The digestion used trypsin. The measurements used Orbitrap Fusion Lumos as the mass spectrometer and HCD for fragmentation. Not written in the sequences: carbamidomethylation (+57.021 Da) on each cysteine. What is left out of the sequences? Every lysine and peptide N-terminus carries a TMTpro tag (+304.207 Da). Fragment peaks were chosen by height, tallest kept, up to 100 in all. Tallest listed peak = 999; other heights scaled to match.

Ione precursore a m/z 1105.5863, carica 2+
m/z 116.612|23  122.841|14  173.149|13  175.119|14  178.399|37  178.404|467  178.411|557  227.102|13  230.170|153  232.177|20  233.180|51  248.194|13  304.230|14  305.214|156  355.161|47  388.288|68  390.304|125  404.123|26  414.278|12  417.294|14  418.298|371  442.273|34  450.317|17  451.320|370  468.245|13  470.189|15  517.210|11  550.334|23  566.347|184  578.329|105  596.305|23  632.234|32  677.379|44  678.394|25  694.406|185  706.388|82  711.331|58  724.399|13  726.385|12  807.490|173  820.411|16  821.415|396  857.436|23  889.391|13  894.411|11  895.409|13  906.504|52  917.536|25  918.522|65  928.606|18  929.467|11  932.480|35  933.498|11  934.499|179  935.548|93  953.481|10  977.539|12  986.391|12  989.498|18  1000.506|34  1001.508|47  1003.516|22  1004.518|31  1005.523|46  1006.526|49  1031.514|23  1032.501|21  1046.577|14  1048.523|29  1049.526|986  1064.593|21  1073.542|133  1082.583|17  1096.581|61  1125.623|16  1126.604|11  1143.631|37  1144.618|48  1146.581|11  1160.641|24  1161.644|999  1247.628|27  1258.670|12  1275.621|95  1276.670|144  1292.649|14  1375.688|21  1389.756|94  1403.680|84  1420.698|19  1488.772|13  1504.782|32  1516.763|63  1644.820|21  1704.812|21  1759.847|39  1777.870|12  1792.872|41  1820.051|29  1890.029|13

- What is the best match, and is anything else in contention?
  ICQDIDPEQLQDK
Confidence: 99%

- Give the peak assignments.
  227.102 int. PE; 305.214 cleaved tag; 355.161 int. PEQ; 390.304 a1; 404.123 int. CQD; 418.298 b1; 451.320 y1; 468.245 int. PEQL; 470.189 int. DPEQ; 517.210 int. CQDI; 550.334 a2; 566.347 y2; 578.329 b2; 596.305 int. PEQLQ; 677.379 y3-NH3; 678.394 a3; 694.406 y3; 706.388 b3; 711.331 int. PEQLQD; 807.490 y4; 821.415 b4; 906.504 a5; 917.536 y5-H2O; 918.522 y5-NH3; 934.499 b5; 935.548 y5; 1031.514 b6-H2O; 1032.501 b6-NH3; 1046.577 y6-H2O; 1049.526 b6; 1064.593 y6; 1096.581 prec-H2O^2; 1143.631 y7-H2O; 1144.618 y7-NH3; 1146.581 b7; 1161.644 y7; 1247.628 a8; 1258.670 y8-H2O; 1275.621 b8; 1276.670 y8; 1375.688 a9; 1389.756 y9; 1403.680 b9; 1488.772 a10; 1504.782 y10; 1516.763 b10; 1644.820 b11; 1759.847 b12; 1792.872 y12

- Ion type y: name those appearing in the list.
  y1, y2, y3, y4, y5, y6, y7, y8, y9, y10 and y12.

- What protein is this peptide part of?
  Importin subunit beta-1 (KPNB1, Q14974), residues 157 to 169.

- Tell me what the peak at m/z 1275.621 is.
  At m/z 1275.621 the ion is b8, which denotes the first 8 residues (ICQDIDPE), charge 1+.

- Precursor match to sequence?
  The expected m/z is 1105.5846, making the error +1.6 ppm.